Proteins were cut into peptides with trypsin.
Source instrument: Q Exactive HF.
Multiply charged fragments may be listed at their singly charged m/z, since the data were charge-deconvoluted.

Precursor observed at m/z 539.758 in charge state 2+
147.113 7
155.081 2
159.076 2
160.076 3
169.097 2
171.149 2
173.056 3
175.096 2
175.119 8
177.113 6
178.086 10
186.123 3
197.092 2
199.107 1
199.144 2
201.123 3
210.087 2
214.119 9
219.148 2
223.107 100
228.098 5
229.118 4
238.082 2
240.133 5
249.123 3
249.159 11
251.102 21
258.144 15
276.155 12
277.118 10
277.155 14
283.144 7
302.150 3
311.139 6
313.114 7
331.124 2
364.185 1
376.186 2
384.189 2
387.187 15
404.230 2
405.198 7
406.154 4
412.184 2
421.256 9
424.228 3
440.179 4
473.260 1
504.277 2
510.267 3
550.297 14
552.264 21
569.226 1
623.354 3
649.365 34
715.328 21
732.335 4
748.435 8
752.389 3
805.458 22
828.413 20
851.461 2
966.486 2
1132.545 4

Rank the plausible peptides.
SYLYFEEK - very strong

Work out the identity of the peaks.
| m/z | ion |
|---|---|
| 147.113 | y(1) |
| 223.107 | a(2) |
| 249.123 | internal FE-28 |
| 249.159 | internal YL-28 |
| 251.102 | b(2) |
| 258.144 | y(2)-18 |
| 276.155 | y(2) |
| 277.118 | internal FE |
| 277.155 | internal YL |
| 283.144 | internal YF-28 |
| 311.139 | internal YF |
| 364.185 | b(3) |
| 387.187 | y(3)-18 |
| 405.198 | y(3) |
| 440.179 | internal YFE |
| 552.264 | y(4) |
| 569.226 | internal YFEE |
| 715.328 | y(5) |
| 828.413 | y(6) |

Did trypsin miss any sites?
No site was missed.

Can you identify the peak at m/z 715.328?
m/z 715.328 is due to y(5), that is, the last 5 residues (YFEEK), charge 1+.